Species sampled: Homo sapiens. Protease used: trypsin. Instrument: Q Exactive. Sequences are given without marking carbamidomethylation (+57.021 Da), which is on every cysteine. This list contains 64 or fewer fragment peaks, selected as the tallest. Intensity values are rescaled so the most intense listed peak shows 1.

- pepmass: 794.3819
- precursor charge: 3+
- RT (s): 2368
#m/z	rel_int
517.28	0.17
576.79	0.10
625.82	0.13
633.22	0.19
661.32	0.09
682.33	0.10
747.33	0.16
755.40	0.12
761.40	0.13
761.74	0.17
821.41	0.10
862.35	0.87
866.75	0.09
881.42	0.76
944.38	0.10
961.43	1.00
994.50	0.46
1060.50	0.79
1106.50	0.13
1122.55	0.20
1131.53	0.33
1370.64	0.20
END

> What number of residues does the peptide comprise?
Residue count: 21.

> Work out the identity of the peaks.
y5 at 517.28, y7 at 747.33, y8 at 862.35, y9 at 961.43, y10 at 1060.50, y11 at 1131.53, b5 at 682.33, b7 at 881.42, b8 at 994.50, b9 at 1122.55, b10 2+ at 625.82, b11 2+ at 661.32, y9-NH3 at 944.38, y13-NH3 at 1370.64

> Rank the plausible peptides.
KQFYDQALQQAVVDDDANNAK (99%)

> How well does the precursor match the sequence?
The theoretical value, m/z 794.3838, yields a relative error of -2.4 ppm.